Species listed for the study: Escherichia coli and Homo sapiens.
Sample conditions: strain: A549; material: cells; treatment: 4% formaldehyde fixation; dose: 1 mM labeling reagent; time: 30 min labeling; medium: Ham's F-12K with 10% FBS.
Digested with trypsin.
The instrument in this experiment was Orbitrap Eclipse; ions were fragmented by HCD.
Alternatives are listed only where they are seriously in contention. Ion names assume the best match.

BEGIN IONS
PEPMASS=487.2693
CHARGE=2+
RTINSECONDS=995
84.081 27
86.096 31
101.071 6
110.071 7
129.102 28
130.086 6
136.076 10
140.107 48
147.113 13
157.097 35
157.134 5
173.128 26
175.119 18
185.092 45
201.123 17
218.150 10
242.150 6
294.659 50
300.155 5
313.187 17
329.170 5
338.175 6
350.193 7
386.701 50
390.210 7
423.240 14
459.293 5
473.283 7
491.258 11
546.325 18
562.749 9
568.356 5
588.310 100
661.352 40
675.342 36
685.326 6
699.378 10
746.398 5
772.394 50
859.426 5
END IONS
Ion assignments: 147.113 y1+, 218.150 y2+, 459.293 y4+, 546.325 y5+, 661.352 y6+, 423.240 y7++, 313.187 b3+, 129.102 y1-H2O+, 130.086 y1-NH3+, 201.123 y2-NH3+, 101.071 a2+, 84.081 K-NH3 immonium
Candidate sequences:
  AGK[Propionyl]DSGK[Propionyl]AK [very likely]
Modifications: propionylation on K3 and propionylation on K7 | Molecular formula: C41H72N12O15 | Bond coverage: 6 of 8 | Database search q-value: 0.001 | Measured neutral mass: 972.524 Da